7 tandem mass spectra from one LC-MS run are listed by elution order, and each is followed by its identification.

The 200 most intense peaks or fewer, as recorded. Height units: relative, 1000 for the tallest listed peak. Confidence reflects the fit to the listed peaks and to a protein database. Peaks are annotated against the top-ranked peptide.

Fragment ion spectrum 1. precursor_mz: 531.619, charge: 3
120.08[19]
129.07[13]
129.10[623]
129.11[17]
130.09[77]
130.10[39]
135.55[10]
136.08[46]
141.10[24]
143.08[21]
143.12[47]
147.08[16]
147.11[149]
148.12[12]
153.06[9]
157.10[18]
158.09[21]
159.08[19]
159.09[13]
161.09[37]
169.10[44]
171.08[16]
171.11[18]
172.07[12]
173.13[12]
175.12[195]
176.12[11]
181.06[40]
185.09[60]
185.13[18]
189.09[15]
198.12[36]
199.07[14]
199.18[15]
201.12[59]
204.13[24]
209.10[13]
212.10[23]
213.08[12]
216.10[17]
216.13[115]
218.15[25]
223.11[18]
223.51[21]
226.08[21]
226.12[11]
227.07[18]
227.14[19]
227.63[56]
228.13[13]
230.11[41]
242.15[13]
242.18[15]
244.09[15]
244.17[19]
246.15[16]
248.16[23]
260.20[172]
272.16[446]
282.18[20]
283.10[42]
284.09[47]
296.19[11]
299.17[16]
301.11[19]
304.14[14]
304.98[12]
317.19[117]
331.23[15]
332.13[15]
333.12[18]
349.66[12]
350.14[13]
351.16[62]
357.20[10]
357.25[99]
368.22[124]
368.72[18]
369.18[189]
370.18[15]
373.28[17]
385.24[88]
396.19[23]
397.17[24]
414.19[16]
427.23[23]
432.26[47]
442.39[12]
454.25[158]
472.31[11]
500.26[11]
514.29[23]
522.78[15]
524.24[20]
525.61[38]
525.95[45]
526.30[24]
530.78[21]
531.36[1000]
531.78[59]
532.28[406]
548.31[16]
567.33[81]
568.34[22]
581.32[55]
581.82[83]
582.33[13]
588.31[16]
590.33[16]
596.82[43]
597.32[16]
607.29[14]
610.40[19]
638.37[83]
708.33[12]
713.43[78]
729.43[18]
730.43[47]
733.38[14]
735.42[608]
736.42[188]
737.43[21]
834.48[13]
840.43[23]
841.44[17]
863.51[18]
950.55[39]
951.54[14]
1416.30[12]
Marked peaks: [(175.12, "y1 +R"), (246.15, "y2 +A"), (317.19, "y3 +A"), (454.25, "y4 +H"), (227.63, "y4^2+"), (567.33, "y5 +L"), (638.37, "y6 +A"), (735.42, "y7 +P"), (368.22, "y7^2+"), (863.51, "y8 +K"), (432.26, "y8^2+"), (950.55, "y9 +S"), (526.30, "y10^2+ +T"), (590.33, "y11^2+ +Q"), (244.09, "b2 +QN(+0.98)"), (301.11, "b3 +G"), (414.19, "b4 +I"), (158.09, "y1-17"), (581.32, "y11-18^2+"), (581.82, "y11-17^2+"), (226.08, "b2-18"), (227.07, "b2-17"), (283.10, "b3-18"), (284.09, "b3-17"), (396.19, "b4-18"), (397.17, "b4-17"), (524.24, "b5-18"), (216.10, "a2"), (525.61, "precursor-18^3+"), (525.95, "precursor-17^3+"), (282.18, "int(PAL)"), (299.17, "int(GIQ)"), (129.11, "imm R"), (176.12, "y1 isotope"), (228.13, "y4^2+ isotope"), (568.34, "y5 isotope"), (582.33, "y11-17^2+ isotope"), (736.42, "y7 isotope"), (737.43, "y7 2nd isotope")]
Top hit: QN(+0.98)GIQTSKPALHAAR
Posterior probability: 99%
Mods: deamidation on N2
Elemental formula: C67H113N23O22
Matched intensity: 32%

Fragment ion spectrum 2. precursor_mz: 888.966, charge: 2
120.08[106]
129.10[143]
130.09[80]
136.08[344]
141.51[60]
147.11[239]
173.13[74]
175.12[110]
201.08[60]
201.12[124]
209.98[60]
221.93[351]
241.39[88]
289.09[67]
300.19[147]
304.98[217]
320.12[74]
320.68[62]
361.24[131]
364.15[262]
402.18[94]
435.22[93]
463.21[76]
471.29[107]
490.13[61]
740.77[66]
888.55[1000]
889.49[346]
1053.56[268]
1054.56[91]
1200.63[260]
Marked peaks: [(147.11, "y1 +K"), (471.29, "y4 +PQV"), (1053.56, "y9"), (1200.63, "y10 +F"), (201.08, "b2 +EA"), (364.15, "b3 +Y"), (463.21, "b4 +V"), (129.10, "y1-18"), (130.09, "y1-17"), (435.22, "a4"), (120.08, "imm F"), (136.08, "imm Y"), (1054.56, "y9 isotope")]
Top hit: EAYVIFPQNDKPQVK selected as M+1
Posterior probability: 99%
Mods: none
Elemental formula: C82H126N20O24
Matched intensity: 40%
Protein's organism: Mus musculus

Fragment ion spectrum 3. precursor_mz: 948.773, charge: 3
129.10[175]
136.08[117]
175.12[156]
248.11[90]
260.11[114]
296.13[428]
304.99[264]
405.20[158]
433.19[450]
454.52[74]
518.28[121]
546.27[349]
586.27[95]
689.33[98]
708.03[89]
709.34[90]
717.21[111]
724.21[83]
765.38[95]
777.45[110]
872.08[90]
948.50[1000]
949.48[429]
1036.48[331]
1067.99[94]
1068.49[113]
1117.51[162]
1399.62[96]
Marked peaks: [(175.12, "y1 +R"), (518.28, "y4 +PVM(+15.99)"), (1067.99, "y17^2+"), (296.13, "b3 +ASH"), (433.19, "b4 +H"), (546.27, "b5 +I"), (709.34, "b6 +Y"), (405.20, "a4"), (136.08, "imm Y"), (1068.49, "y17^2+ isotope")]
Top hit: ASHHIYPYPSSQEDEEWLRPVM(+15.99)R selected as M+1
Posterior probability: 85%
Mods: oxidation on M22
Elemental formula: C126H183N35O39S
Matched intensity: 37%
Protein's organism: Mus musculus

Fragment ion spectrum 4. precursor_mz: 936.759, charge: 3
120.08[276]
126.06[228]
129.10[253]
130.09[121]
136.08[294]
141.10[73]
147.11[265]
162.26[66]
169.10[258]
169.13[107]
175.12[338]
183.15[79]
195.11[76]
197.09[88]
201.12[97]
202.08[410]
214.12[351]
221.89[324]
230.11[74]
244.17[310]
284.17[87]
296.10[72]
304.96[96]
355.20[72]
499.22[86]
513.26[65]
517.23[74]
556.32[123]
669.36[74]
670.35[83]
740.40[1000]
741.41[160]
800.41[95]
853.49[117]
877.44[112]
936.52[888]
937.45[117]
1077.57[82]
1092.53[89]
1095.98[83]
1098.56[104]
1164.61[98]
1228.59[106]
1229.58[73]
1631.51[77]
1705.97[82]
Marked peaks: [(175.12, "y1 +R"), (556.32, "y5"), (740.40, "y7 +PS"), (853.49, "y8 +L"), (1077.57, "y10 +SH"), (1164.61, "y11 +S"), (1095.98, "y19^2+"), (214.12, "b2 +VN"), (517.23, "b5 +SSE"), (197.09, "b2-17"), (499.22, "b5-18"), (136.08, "imm Y"), (741.41, "y7 isotope")]
Top hit: VNSSEVC(+57.02)YDQESMLSSHLPSPGNIR selected as M+2
Posterior probability: 90%
Mods: carbamidomethylation on C7
Elemental formula: C116H184N34O43S2
Matched intensity: 35%
Protein's organism: Mus musculus

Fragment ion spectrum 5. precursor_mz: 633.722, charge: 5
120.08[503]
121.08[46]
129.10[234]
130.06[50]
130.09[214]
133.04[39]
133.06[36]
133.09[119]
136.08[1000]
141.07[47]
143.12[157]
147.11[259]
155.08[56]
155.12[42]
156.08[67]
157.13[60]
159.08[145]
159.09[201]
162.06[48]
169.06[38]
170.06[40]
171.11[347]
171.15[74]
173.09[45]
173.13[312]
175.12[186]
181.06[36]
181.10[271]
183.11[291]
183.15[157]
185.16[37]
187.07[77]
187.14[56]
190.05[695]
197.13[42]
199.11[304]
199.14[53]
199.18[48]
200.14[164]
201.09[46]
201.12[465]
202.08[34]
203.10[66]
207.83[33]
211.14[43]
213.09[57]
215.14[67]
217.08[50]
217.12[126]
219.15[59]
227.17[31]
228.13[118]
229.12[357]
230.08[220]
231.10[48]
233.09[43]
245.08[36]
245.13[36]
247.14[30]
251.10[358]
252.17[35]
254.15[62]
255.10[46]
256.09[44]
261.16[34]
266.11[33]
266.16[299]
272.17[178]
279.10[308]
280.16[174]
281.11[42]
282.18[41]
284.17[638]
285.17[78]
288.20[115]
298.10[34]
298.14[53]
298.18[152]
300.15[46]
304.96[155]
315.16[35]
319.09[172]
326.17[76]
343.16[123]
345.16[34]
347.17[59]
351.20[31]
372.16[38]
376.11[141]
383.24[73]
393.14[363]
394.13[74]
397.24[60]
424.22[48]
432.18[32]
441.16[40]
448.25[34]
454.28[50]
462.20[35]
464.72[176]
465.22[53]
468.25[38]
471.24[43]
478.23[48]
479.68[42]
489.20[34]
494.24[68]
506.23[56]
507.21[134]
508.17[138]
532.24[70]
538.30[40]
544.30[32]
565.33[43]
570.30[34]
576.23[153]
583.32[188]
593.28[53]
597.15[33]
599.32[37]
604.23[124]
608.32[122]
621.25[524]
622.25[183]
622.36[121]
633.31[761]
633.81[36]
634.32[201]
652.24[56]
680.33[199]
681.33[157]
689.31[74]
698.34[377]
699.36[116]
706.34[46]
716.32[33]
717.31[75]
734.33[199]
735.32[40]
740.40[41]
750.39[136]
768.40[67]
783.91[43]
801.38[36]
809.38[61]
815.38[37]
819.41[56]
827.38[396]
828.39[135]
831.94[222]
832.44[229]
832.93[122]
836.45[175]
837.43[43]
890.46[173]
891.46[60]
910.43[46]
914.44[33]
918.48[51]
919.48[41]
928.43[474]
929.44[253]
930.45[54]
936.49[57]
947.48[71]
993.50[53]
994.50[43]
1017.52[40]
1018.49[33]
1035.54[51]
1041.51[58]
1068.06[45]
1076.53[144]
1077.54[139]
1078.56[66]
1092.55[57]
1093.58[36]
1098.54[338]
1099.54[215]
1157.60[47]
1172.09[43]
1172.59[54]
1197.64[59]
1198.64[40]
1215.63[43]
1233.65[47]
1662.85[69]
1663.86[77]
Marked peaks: [(147.11, "y1 +K"), (284.17, "y2 +H"), (383.24, "y3 +V"), (454.28, "y4 +A"), (583.32, "y5 +E"), (698.34, "y6 +D"), (827.38, "y7 +E"), (928.43, "y8 +T"), (464.72, "y8^2+"), (1041.51, "y9 +L"), (1098.54, "y10 +G"), (1662.85, "y16"), (831.94, "y16^2+"), (1017.52, "y19^2+ +FSH"), (1215.63, "y23^2+"), (229.12, "b2 +LD"), (507.21, "b4 +YD"), (621.25, "b5 +N"), (734.33, "b6 +I"), (129.10, "y1-18"), (130.09, "y1-17"), (266.16, "y2-18"), (680.33, "y6-18"), (809.38, "y7-18"), (910.43, "y8-18"), (489.20, "b4-18"), (604.23, "b5-17"), (716.32, "b6-18"), (717.31, "b6-17"), (201.12, "a2"), (706.34, "a6"), (141.07, "int(GT-18)"), (143.12, "int(IG-28)"), (159.08, "int(GT)"), (171.11, "int(IG)"), (171.15, "int(VV-28)"), (173.09, "int(EA-28)"), (181.10, "int(PT-18)"), (183.15, "int(IP-28)"), (187.14, "int(LT-28)"), (197.13, "int(LT-18)"), (199.11, "int(PT)"), (199.14, "int(VV)"), (200.14, "int(NI-28)"), (201.09, "int(EA)"), (202.08, "int(DN-28)"), (203.10, "int(TE-28)"), (211.14, "int(IP)"), (213.09, "int(TE-18)"), (215.14, "int(LT)"), (217.08, "int(ED-28)"), (219.15, "int(VF-28)"), (228.13, "int(NI)"), (230.08, "int(DN)"), (231.10, "int(TE)"), (245.08, "int(ED)"), (247.14, "int(VF)"), (251.10, "int(DY-28)"), (279.10, "int(DY)"), (280.16, "int(PTV-18)"), (298.18, "int(PTV)"), (300.15, "int(EAV)"), (315.16, "int(GTVG)"), (343.16, "int(DNI)"), (372.16, "int(FSH)"), (393.14, "int(YDN)"), (397.24, "int(PTVV)"), (506.23, "int(YDNI)"), (508.17, "int(DYDN)"), (565.33, "int(PPIGTV)"), (120.08, "imm F"), (136.08, "imm Y"), (121.08, "imm F isotope"), (285.17, "y2 isotope"), (465.22, "y8^2+ isotope"), (622.25, "b5 isotope"), (681.33, "y6-18 isotope"), (832.44, "y16^2+ isotope"), (832.93, "y16^2+ 2nd isotope"), (929.44, "y8 isotope"), (1099.54, "y10 isotope"), (1663.86, "y16 isotope")]
Top hit: LDYDNIPTVVFSHPPIGTVGLTEDEAVHK selected as M+1
Posterior probability: 99%
Mods: none
Elemental formula: C143H219N35O46
Matched intensity: 61%
Protein's organism: Mus musculus

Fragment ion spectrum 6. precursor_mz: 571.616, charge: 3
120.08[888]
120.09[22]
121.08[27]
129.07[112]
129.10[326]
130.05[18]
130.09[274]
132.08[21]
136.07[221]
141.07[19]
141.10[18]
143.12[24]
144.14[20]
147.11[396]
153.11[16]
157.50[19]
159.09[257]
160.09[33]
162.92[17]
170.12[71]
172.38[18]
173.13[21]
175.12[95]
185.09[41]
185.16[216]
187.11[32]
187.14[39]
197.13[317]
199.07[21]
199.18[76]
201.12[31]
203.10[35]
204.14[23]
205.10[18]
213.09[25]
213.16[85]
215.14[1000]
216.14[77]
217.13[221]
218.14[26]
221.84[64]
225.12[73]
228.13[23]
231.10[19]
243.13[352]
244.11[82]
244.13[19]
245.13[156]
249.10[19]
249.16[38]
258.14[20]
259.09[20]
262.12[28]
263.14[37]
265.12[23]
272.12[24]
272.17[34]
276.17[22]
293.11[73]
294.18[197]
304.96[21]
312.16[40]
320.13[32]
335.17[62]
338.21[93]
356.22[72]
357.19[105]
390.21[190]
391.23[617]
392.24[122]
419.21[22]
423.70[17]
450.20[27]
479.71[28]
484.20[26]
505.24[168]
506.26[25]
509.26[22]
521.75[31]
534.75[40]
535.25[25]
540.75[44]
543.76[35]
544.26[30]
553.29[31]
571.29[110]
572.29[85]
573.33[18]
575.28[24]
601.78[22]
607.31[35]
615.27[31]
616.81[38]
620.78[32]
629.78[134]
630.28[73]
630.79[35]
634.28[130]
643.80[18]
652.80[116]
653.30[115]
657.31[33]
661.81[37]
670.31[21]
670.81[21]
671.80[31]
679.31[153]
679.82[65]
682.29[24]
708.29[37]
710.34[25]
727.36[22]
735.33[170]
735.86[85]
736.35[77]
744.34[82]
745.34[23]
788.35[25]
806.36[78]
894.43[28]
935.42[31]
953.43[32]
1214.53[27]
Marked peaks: [(147.11, "y1 +K"), (294.18, "y2 +F"), (391.23, "y3 +P"), (506.26, "y4 +D"), (607.31, "y5 +T"), (629.78, "y12^2+"), (679.31, "y13^2+ +V"), (735.86, "y14^2+ +L"), (243.13, "b2 +EI"), (356.22, "b3 +L"), (129.10, "y1-18"), (130.09, "y1-17"), (276.17, "y2-18"), (620.78, "y12-18^2+"), (670.31, "y13-18^2+"), (225.12, "b2-18"), (338.21, "b3-18"), (215.14, "a2"), (129.07, "int(GA)"), (185.09, "int(DP-28)"), (185.16, "int(LV-28)"), (213.09, "int(DP)"), (213.16, "int(LV)"), (217.13, "int(PF-28)"), (228.13, "int(VGA)"), (245.13, "int(PF)"), (120.08, "imm F"), (121.08, "imm F isotope"), (216.14, "a2 isotope"), (218.14, "int(PF-28) isotope"), (392.24, "y3 isotope"), (630.28, "y12^2+ isotope"), (630.79, "y12^2+ 2nd isotope"), (670.81, "y13-18^2+ isotope"), (679.82, "y13^2+ isotope")]
Top hit: EILVGDVGATITDPFK with a calcium ion in place of two protons (+37.947 Da) (unlocalised)
Posterior probability: 90%
Protein's organism: Mus musculus

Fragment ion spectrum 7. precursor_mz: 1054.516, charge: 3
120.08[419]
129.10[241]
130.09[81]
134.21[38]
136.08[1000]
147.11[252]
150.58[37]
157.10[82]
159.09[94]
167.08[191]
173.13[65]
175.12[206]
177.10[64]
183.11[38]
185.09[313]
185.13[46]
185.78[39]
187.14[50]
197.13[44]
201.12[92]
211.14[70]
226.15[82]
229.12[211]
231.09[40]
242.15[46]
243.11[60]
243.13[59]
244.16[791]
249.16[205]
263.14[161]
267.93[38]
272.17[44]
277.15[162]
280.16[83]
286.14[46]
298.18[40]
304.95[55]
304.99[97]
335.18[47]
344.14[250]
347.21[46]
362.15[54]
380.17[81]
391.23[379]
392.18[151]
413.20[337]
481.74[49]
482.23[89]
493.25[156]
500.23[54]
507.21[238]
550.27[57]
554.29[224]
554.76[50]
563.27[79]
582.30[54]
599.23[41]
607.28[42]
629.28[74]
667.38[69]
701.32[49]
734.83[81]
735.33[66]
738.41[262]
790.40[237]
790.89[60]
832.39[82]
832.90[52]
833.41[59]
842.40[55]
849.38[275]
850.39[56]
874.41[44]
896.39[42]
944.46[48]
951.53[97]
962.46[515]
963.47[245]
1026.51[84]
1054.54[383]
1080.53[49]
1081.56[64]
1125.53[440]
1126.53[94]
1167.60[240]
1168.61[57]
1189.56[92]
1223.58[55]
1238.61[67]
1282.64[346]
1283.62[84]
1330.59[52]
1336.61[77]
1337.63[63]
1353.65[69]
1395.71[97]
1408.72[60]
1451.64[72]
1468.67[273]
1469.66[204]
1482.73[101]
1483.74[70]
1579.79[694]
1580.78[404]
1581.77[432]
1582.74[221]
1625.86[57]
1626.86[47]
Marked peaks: [(147.11, "y1 +K"), (244.16, "y2 +P"), (391.23, "y3 +F"), (554.29, "y4 +Y"), (667.38, "y5 +L"), (738.41, "y6 +A"), (951.53, "y8 +NV"), (1167.60, "y10 +SE"), (1282.64, "y11 +D"), (1395.71, "y12 +L"), (1482.73, "y13 +S"), (1579.79, "y14 +P"), (790.40, "y14^2+"), (243.11, "b2 +NQ"), (380.17, "b3 +H"), (493.25, "b4 +L"), (550.27, "b5 +G"), (849.38, "b8 +PSD"), (962.46, "b9 +I"), (481.74, "b9^2+"), (1125.53, "b10 +Y"), (563.27, "b10^2+"), (1238.61, "b11 +L"), (1353.65, "b12 +D"), (1468.67, "b13 +D"), (734.83, "b13^2+"), (1581.77, "b14 +L"), (129.10, "y1-18"), (130.09, "y1-17"), (226.15, "y2-18"), (362.15, "b3-18"), (944.46, "b9-18"), (554.76, "b10-17^2+"), (1336.61, "b12-17"), (1451.64, "b13-17"), (874.41, "b16-18^2+"), (1580.78, "precursor^2+"), (157.10, "int(PS-28)"), (167.08, "int(PS-18)"), (173.13, "int(SL-28)"), (183.11, "int(SL-18)"), (185.09, "int(PS)"), (185.13, "int(AL)"), (201.12, "int(SL)"), (211.14, "int(LP)"), (229.12, "int(DI)"), (249.16, "int(IY-28)"), (277.15, "int(IY)"), (280.16, "int(LPS-18)"), (298.18, "int(LPS)"), (344.14, "int(LDD)"), (392.18, "int(DIY)"), (413.20, "int(PSDI)"), (500.23, "int(PSLDS)"), (507.21, "int(YLDD)"), (629.28, "int(PSLDSE)"), (120.08, "imm F"), (136.08, "imm Y"), (735.33, "b13^2+ isotope"), (790.89, "y14^2+ isotope"), (850.39, "b8 isotope"), (963.47, "b9 isotope"), (1126.53, "b10 isotope"), (1337.63, "b12-17 isotope"), (1483.74, "y13 isotope")]
Top hit: NQHLGPSDIYLDDLPSLDSENVALYFPK selected as M+1
Posterior probability: 99%
Mods: none
Elemental formula: C143H214N34O47
Matched intensity: 79%
Protein's organism: Mus musculus

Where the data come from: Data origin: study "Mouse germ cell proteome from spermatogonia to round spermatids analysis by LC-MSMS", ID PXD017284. Taxon: Mus musculus. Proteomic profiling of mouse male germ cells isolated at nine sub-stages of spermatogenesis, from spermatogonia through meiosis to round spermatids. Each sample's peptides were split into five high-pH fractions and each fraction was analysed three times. Conditions of this sample: material: male germ cells; fraction: fraction 2. Digestion was done with trypsin. Instrument: Q Exactive HF (fragmentation by HCD).